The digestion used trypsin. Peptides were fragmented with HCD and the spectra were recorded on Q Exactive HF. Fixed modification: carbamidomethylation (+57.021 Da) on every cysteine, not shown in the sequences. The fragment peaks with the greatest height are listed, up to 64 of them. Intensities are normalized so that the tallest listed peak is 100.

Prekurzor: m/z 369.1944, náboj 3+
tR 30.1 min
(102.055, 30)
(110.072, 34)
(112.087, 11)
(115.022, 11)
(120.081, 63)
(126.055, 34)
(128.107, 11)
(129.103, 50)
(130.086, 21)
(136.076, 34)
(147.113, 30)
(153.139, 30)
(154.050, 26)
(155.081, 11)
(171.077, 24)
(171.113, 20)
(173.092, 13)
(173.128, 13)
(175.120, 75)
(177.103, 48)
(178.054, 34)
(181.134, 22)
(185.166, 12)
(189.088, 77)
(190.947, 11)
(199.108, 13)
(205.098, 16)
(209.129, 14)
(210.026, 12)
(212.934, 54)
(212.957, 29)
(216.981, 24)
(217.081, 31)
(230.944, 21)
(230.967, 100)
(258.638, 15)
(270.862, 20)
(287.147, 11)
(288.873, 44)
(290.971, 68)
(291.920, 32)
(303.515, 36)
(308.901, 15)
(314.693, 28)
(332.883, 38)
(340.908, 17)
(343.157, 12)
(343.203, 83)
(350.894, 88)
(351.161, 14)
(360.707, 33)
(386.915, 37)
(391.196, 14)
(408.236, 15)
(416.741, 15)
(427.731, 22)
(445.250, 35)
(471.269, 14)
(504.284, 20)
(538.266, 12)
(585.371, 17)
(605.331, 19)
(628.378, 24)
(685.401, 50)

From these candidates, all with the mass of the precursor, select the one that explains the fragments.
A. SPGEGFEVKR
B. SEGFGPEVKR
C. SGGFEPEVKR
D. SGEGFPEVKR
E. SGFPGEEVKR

Answer: B

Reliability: 0.99
Matched peaks:
- y1, 175.120
- y5, 628.378
- y5(2+), 314.693
- y6, 685.401
- y6(2+), 343.203
- y7(2+), 416.741
- y8(2+), 445.250
- b2, 217.081
- a2, 189.088
- imm E, 102.055
- imm R-17, 112.087
- imm F, 120.081